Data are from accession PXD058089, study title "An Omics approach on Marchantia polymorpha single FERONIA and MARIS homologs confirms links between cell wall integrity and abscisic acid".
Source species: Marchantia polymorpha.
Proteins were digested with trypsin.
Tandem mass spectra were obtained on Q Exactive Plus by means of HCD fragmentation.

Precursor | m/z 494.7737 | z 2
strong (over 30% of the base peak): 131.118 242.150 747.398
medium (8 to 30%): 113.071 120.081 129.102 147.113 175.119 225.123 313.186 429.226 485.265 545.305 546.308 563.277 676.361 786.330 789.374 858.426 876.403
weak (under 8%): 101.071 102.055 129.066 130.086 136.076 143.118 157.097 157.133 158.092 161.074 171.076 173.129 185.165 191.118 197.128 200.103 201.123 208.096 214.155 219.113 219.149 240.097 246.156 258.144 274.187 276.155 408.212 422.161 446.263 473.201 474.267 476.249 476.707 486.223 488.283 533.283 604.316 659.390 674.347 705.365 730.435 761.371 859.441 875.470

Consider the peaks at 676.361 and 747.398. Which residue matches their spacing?
Observed difference: 71.037. Matching residue: alanine (A). Residue mass: 71.037.

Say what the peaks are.
101.071 -> imm(Q) | 102.055 -> imm(E) | 158.092 -> y_1-NH3 | 173.129 -> int. LS-CO | 175.119 -> y_1 | 200.103 -> int. QA | 201.123 -> int. LS | 214.155 -> a_2 | 225.123 -> b_2-NH3 | 242.150 -> b_2 | 313.186 -> b_3 | 429.226 -> y_8-H2O^2 | 476.249 -> y_4 | 563.277 -> y_5 | 676.361 -> y_6 | 747.398 -> y_7 | 858.426 -> y_8-NH3

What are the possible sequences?
LQALSTAER (confidence 0.99)

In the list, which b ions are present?
b2 and b3.